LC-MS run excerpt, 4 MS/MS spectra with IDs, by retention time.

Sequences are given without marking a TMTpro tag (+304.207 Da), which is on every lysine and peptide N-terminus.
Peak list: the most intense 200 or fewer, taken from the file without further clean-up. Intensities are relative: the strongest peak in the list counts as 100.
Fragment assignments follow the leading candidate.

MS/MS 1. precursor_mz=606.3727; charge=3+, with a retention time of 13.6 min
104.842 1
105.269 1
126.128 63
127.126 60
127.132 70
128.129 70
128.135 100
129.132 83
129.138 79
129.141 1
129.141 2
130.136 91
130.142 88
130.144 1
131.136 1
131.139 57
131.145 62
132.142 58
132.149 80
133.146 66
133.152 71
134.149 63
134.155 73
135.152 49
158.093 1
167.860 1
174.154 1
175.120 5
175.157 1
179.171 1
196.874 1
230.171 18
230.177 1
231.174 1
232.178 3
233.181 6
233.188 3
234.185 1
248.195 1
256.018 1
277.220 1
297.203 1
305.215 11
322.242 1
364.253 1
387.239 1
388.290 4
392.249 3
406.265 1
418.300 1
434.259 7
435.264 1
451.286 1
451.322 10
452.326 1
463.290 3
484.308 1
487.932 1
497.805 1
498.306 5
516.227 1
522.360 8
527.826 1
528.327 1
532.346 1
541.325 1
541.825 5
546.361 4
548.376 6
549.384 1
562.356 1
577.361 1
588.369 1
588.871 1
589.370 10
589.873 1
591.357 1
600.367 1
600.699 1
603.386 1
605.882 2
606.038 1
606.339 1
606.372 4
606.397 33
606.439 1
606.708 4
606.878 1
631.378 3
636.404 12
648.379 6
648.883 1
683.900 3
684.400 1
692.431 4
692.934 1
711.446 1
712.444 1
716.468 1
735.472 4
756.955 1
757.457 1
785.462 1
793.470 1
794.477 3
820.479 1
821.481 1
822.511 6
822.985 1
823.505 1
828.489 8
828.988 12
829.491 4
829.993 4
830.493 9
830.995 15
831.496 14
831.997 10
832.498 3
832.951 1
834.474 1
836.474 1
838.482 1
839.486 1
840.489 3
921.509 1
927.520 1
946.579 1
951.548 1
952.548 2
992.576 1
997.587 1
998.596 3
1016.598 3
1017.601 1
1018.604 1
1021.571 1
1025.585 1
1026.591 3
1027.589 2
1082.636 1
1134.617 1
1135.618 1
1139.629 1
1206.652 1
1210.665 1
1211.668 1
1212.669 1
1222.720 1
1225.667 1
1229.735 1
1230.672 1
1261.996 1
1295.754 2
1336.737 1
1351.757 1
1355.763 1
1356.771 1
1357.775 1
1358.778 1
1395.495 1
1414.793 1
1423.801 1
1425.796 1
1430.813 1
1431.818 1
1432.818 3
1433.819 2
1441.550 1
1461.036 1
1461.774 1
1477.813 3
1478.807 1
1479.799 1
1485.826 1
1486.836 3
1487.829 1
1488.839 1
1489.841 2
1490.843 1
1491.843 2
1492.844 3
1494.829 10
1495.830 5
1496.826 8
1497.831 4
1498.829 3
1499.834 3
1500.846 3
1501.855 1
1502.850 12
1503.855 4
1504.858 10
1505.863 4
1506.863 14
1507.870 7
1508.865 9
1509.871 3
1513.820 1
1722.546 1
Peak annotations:
- y1 +K, 451.322
- y2 +A, 522.360
- y3 +N, 636.404
- y4 +V, 735.472
- y5 +S, 822.511
- y6 +E, 951.548
- y7++ +K, 692.431
- b1 +E, 434.259
- b3++ +KE, 498.306
- b4 +S, 1082.636
- b4++, 541.825
- b5++ +V, 591.357
- b6 +N, 1295.754
- b6++, 648.379
- b7++ +A, 683.900
- a1, 406.265
- parent-H2O+++, 600.367
- parent+++, 606.372
- whole tag, 305.215
- reporter ion, 126.128
- reporter ion, 127.126
- reporter ion, 127.132
- reporter ion, 128.129
- reporter ion, 128.135
- reporter ion, 129.132
- reporter ion, 129.138
- reporter ion, 129.141
- reporter ion, 129.141
- reporter ion, 130.136
- reporter ion, 130.142
- reporter ion, 130.144
- reporter ion, 131.136
- reporter ion, 131.139
- reporter ion, 131.145
- reporter ion, 132.142
- reporter ion, 132.149
- reporter ion, 133.146
- reporter ion, 133.152
- reporter ion, 134.149
- reporter ion, 134.155
- reporter ion, 135.152
- b1 M+1, 435.264
- y1 M+1, 452.326
- parent-H2O+++ M+1, 600.699
- parent+++ M+1, 606.708
- b6++ M+1, 648.883
- b7++ M+1, 684.400
- y7++ M+1, 692.934
- y6 M+1, 952.548
Interpretation: EKESVNAK (confidence 99%)
Precursor mass error: +4.8 ppm
Stretches of unproven order: none

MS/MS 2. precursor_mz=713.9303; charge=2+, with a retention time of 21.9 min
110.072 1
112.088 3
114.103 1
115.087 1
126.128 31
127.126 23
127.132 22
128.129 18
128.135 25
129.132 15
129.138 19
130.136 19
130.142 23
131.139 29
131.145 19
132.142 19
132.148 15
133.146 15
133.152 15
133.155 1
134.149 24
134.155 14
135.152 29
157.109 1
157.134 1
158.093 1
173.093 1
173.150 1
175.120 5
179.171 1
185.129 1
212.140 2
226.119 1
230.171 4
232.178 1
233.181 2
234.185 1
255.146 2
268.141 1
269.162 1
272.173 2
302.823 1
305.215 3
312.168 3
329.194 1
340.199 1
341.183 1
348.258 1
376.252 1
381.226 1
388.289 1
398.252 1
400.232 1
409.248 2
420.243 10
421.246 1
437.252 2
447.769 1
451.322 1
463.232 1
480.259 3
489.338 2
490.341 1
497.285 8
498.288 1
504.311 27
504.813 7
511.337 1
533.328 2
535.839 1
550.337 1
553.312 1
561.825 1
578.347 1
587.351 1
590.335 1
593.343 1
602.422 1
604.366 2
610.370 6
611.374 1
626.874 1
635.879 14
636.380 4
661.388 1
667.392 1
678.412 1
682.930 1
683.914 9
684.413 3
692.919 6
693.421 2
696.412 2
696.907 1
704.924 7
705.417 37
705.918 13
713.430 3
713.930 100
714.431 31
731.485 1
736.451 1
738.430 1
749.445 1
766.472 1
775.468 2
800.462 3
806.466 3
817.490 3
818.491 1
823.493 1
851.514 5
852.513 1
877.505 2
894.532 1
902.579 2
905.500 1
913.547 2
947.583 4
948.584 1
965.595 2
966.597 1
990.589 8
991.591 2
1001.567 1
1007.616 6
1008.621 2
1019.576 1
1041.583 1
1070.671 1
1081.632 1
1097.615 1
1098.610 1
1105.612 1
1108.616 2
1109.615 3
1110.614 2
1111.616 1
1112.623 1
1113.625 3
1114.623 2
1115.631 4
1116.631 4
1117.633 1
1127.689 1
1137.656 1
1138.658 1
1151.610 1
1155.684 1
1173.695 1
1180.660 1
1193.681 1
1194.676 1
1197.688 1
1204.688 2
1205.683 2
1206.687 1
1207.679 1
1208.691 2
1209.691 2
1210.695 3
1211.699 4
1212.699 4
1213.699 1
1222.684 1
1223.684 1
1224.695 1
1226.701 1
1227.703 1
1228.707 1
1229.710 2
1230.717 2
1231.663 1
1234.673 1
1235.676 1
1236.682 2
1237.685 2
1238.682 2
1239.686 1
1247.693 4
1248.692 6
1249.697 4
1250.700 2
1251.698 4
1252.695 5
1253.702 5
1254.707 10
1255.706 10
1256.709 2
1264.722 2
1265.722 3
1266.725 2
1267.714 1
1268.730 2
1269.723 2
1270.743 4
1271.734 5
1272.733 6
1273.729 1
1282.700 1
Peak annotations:
- y1 +R, 175.120
- y2 +P, 272.173
- y3 +G, 329.194
- y4 +A, 400.232
- y5 +P, 497.285
- y6 +L, 610.370
- y7 +R, 766.472
- y8 +G, 823.493
- y9 +A, 894.532
- y9++, 447.769
- y10 +L, 1007.616
- y10++, 504.311
- b1 +D, 420.243
- b2 +L, 533.328
- b3 +A, 604.366
- b4 +G, 661.388
- b5 +R, 817.490
- b5++, 409.248
- b9, 1155.684
- b9++, 578.347
- b10++ +P, 626.874
- y1-H2O, 157.109
- y1-NH3, 158.093
- y2-NH3, 255.146
- y3-NH3, 312.168
- y5-NH3, 480.259
- y6-NH3, 593.343
- y7-NH3, 749.445
- y8-NH3, 806.466
- y9-NH3, 877.505
- y10-NH3, 990.589
- b5-NH3, 800.462
- b6-NH3, 913.547
- b8-NH3, 1081.632
- b9-NH3, 1138.658
- a9, 1127.689
- parent-H2O++, 704.924
- parent-NH3++, 705.417
- parent++, 713.930
- int. LA-CO, 157.134
- int. LA, 185.129
- int. PAG, 226.119
- int. LAGR, 398.252
- immonium R-NH3, 112.088
- whole tag, 305.215
- reporter ion, 126.128
- reporter ion, 127.126
- reporter ion, 127.132
- reporter ion, 128.129
- reporter ion, 128.135
- reporter ion, 129.132
- reporter ion, 129.138
- reporter ion, 130.136
- reporter ion, 130.142
- reporter ion, 131.139
- reporter ion, 131.145
- reporter ion, 132.142
- reporter ion, 132.148
- reporter ion, 133.146
- reporter ion, 133.152
- reporter ion, 133.155
- reporter ion, 134.149
- reporter ion, 134.155
- reporter ion, 135.152
- b1 M+1, 421.246
- y5 M+1, 498.288
- y10++ M+1, 504.813
- y6 M+1, 611.374
- parent-NH3++ M+1, 705.918
- parent++ M+1, 714.431
- b5 M+1, 818.491
- y10-NH3 M+1, 991.591
- y10 M+1, 1008.621
Interpretation: DLAGRLPAGPR (confidence 99%)
Precursor mass error: +5.9 ppm
Stretches of unproven order: none

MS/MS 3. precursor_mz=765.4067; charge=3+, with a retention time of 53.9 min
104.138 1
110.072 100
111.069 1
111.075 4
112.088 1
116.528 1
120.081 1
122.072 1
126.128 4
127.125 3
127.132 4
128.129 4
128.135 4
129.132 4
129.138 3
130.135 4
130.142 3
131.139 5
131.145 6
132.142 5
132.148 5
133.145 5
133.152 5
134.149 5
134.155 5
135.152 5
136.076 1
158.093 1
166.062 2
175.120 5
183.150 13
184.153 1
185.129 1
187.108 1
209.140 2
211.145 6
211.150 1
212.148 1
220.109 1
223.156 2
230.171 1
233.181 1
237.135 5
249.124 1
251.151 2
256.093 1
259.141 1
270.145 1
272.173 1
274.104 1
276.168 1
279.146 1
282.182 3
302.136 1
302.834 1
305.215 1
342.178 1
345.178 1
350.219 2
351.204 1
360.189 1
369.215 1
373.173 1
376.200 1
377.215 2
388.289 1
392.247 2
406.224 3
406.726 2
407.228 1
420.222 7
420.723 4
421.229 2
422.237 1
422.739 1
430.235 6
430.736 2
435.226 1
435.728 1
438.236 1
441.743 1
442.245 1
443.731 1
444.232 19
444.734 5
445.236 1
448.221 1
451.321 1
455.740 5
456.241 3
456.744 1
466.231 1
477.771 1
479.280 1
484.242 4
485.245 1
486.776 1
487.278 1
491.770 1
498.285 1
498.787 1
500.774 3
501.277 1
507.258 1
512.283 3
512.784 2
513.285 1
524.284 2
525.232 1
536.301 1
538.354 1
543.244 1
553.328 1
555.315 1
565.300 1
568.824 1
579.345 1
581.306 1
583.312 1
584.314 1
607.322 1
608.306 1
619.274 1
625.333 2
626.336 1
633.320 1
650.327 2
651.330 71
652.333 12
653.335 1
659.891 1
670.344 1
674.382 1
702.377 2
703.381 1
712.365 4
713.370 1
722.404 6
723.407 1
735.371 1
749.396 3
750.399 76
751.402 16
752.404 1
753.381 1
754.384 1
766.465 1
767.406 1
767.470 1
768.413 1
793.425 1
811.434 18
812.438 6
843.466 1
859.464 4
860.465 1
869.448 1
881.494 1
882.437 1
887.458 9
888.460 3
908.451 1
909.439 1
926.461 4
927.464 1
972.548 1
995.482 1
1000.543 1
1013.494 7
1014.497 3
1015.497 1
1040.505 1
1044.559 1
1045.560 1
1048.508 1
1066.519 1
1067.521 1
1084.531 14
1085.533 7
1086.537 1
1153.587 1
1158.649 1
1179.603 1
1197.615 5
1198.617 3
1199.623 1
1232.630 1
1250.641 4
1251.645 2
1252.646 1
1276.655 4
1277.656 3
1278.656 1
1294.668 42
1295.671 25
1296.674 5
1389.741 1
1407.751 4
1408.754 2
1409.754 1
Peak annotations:
- y1 +R, 175.120
- y2 +T, 276.168
- y3 +T, 377.215
- y4 +F, 524.284
- y5 +T, 625.333
- y6 +S, 712.365
- y7 +V, 811.434
- y7++, 406.224
- y8 +D, 926.461
- y9 +S, 1013.494
- y10 +A, 1084.531
- y11 +I, 1197.615
- y12 +P, 1294.668
- y13 +L, 1407.751
- b1 +S, 392.247
- b2 +S, 479.280
- b3 +G, 536.301
- b4 +D, 651.330
- b5 +V, 750.399
- b6 +H, 887.458
- b6++, 444.232
- b7 +L, 1000.543
- b7++, 500.774
- y1-NH3, 158.093
- y2-NH3, 259.141
- y3-NH3, 360.189
- y5-H2O, 607.322
- y5-NH3, 608.306
- y7-H2O, 793.425
- y8-NH3, 909.439
- y9-H2O, 995.482
- y10-H2O, 1066.519
- y11-H2O, 1179.603
- y12-H2O, 1276.655
- y13-H2O, 1389.741
- b4-H2O, 633.320
- b6-H2O, 869.448
- b6-H2O++, 435.226
- b7-H2O++, 491.770
- a5, 722.404
- a6, 859.464
- a7, 972.548
- int. LP-CO, 183.150
- int. IA, 185.129
- int. VS, 187.108
- int. VH-CO, 209.140
- int. LP, 211.145
- int. HL-CO, 223.156
- int. VH, 237.135
- int. TF, 249.124
- int. HL, 251.151
- int. ASD-H2O, 256.093
- int. ASD, 274.104
- int. PIA, 282.182
- int. SDV, 302.136
- int. VHL, 350.219
- int. PIAS, 369.215
- int. ASDV, 373.173
- int. PIASD, 484.242
- int. PIASDV, 583.312
- immonium H, 110.072
- immonium R-NH3, 112.088
- immonium F, 120.081
- whole tag, 305.215
- reporter ion, 126.128
- reporter ion, 127.125
- reporter ion, 127.132
- reporter ion, 128.129
- reporter ion, 128.135
- reporter ion, 129.132
- reporter ion, 129.138
- reporter ion, 130.135
- reporter ion, 130.142
- reporter ion, 131.139
- reporter ion, 131.145
- reporter ion, 132.142
- reporter ion, 132.148
- reporter ion, 133.145
- reporter ion, 133.152
- reporter ion, 134.149
- reporter ion, 134.155
- reporter ion, 135.152
- immonium H M+1, 111.075
- int. LP-CO M+1, 184.153
- int. LP M+1, 212.148
- y7++ M+1, 406.726
- y7++ M+2, 407.228
- b6-H2O++ M+1, 435.728
- b6++ M+1, 444.734
- b6++ M+2, 445.236
- int. PIASD M+1, 485.245
- b7++ M+1, 501.277
- int. PIASDV M+1, 584.314
- y5 M+1, 626.336
- b4 M+1, 652.333
- b4 M+2, 653.335
- y6 M+1, 713.370
- a5 M+1, 723.407
- b5 M+1, 751.402
- b5 M+2, 752.404
- y7 M+1, 812.438
- a6 M+1, 860.465
- b6 M+1, 888.460
- y8 M+1, 927.464
- y9 M+1, 1014.497
- y9 M+2, 1015.497
- y10-H2O M+1, 1067.521
- y10 M+1, 1085.533
- y10 M+2, 1086.537
- y11 M+1, 1198.617
- y11 M+2, 1199.623
- y12-H2O M+1, 1277.656
- y12-H2O M+2, 1278.656
- y12 M+1, 1295.671
- y12 M+2, 1296.674
- y13 M+1, 1408.754
- y13 M+2, 1409.754
Interpretation: SSGDVHLPIASDVSTFTTR (confidence 99%)
Precursor mass error: +4.7 ppm
Stretches of unproven order: none

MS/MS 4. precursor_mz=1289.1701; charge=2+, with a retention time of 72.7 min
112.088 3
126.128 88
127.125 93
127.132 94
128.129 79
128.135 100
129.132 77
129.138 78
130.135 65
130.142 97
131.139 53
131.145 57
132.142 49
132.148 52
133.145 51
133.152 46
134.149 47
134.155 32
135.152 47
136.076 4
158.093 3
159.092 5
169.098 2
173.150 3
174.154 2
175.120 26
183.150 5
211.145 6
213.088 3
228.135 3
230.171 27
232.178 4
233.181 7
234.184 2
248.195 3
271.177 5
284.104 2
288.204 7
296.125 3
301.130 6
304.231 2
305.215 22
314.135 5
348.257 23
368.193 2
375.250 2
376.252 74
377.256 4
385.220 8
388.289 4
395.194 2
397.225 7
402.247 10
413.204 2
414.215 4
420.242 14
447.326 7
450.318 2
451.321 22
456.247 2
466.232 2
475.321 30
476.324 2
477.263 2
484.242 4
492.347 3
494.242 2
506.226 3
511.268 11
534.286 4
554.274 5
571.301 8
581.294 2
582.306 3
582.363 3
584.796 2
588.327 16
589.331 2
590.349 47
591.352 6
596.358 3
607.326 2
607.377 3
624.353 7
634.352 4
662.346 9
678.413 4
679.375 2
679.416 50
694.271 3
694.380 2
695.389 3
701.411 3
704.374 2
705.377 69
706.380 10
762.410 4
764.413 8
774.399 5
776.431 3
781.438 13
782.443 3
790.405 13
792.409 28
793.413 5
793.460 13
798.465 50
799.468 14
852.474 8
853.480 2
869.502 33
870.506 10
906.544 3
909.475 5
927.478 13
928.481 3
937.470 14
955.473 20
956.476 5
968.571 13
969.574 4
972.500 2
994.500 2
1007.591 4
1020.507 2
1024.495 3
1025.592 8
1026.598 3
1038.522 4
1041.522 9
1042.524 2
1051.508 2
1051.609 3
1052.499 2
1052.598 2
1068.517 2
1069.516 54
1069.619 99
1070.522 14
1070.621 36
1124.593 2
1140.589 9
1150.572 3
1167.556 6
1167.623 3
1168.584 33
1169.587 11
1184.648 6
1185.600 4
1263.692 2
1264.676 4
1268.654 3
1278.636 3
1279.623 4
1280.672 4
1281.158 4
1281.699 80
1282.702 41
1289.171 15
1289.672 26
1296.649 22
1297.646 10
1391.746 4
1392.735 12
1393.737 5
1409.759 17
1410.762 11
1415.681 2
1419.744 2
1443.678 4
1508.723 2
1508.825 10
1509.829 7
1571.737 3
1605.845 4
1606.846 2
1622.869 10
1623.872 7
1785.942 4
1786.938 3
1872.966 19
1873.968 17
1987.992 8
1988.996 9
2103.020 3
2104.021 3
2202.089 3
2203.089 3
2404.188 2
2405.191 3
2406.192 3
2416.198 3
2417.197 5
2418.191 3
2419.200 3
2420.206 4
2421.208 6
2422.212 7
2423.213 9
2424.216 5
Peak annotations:
- y1 +R, 175.120
- y2 +L, 288.204
- y3 +N, 402.247
- y4 +W, 588.327
- y5 +I, 701.411
- y6 +P, 798.465
- y7 +A, 869.502
- y8 +V, 968.571
- y9 +T, 1069.619
- y10 +D, 1184.648
- y11 +P, 1281.699
- y12 +Q, 1409.759
- y13 +V, 1508.825
- y14 +N, 1622.869
- y15 +Y, 1785.942
- y16 +S, 1872.966
- y17 +D, 1987.992
- y17++, 994.500
- y18 +D, 2103.020
- y19 +V, 2202.089
- b1 +A, 376.252
- b2 +V, 475.321
- b3 +D, 590.349
- b4 +D, 705.377
- b5 +S, 792.409
- b6 +Y, 955.473
- b7 +N, 1069.516
- b8 +V, 1168.584
- b9 +Q, 1296.649
- b11 +PD, 1508.723
- y1-NH3, 158.093
- y2-NH3, 271.177
- y3-NH3, 385.220
- y4-NH3, 571.301
- y6-NH3, 781.438
- y7-NH3, 852.474
- y9-H2O, 1051.609
- y9-NH3, 1052.598
- y10-NH3, 1167.623
- y11-H2O, 1263.692
- y11-NH3, 1264.676
- y12-H2O, 1391.746
- y12-NH3, 1392.735
- y14-NH3, 1605.845
- b5-H2O, 774.399
- b6-H2O, 937.470
- b7-H2O, 1051.508
- b8-H2O, 1150.572
- b9-H2O, 1278.636
- b9-NH3, 1279.623
- a1, 348.257
- a2, 447.326
- a5, 764.413
- a6, 927.478
- a7, 1041.522
- a8, 1140.589
- a9, 1268.654
- parent++, 1289.171
- int. AP, 169.098
- int. PI-CO, 183.150
- int. PI, 211.145
- int. PD, 213.088
- int. VQ, 228.135
- int. PDT-H2O, 296.125
- int. WN, 301.130
- int. PDT, 314.135
- int. PIW, 397.225
- int. PDTV, 413.204
- int. IWN, 414.215
- int. PDTVA, 484.242
- int. PIWN, 511.268
- int. PDTVAP, 581.294
- int. PIWNL, 624.353
- immonium R-NH3, 112.088
- immonium Y, 136.076
- immonium W, 159.092
- whole tag, 305.215
- reporter ion, 126.128
- reporter ion, 127.125
- reporter ion, 127.132
- reporter ion, 128.129
- reporter ion, 128.135
- reporter ion, 129.132
- reporter ion, 129.138
- reporter ion, 130.135
- reporter ion, 130.142
- reporter ion, 131.139
- reporter ion, 131.145
- reporter ion, 132.142
- reporter ion, 132.148
- reporter ion, 133.145
- reporter ion, 133.152
- reporter ion, 134.149
- reporter ion, 134.155
- reporter ion, 135.152
- b1 M+1, 377.256
- b2 M+1, 476.324
- y4 M+1, 589.331
- b3 M+1, 591.352
- b4 M+1, 706.380
- y6-NH3 M+1, 782.443
- b5 M+1, 793.413
- y6 M+1, 799.468
- y7-NH3 M+1, 853.480
- y7 M+1, 870.506
- a6 M+1, 928.481
- b6 M+1, 956.476
- y8 M+1, 969.574
- a7 M+1, 1042.524
- b7 M+1, 1070.522
- y9 M+1, 1070.621
- b8 M+1, 1169.587
- y11 M+1, 1282.702
- parent++ M+1, 1289.672
- b9 M+1, 1297.646
- y12-NH3 M+1, 1393.737
- y12 M+1, 1410.762
- y13 M+1, 1509.829
- y14-NH3 M+1, 1606.846
- y14 M+1, 1623.872
- y15 M+1, 1786.938
- y16 M+1, 1873.968
- y17 M+1, 1988.996
- y18 M+1, 2104.021
- y19 M+1, 2203.089
Interpretation: AVDDSYNVQPDTVAPIWNLR (confidence 99%)
Precursor mass error: +2.4 ppm
Stretches of unproven order: none
Likely also present: DGGQQFTEEFQTLNPMK (2+, m/z 1289.67): y1 451.321, b2 477.263, b3 534.286, y2 582.363, b4 662.346, y3 679.416, b5 790.405, y4 793.460, y5 906.544, y6 1007.591, b7 1038.522, b10 1443.678, b11 1571.737

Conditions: The origin of the sample is Mus musculus. Liver fractions run on short gels, in-gel trypsin digestion, TMT 18-plex labelling, pooled, basic pH reverse-phase offline fractionation, nano C18 acidic LC-MS/MS (90 min) in data-dependent HCD mode. Sample conditions: run type: fraction series; material: liver; fraction: 40. The digest was prepared with trypsin. Instrument: Orbitrap Exploris 480; fragmentation: HCD.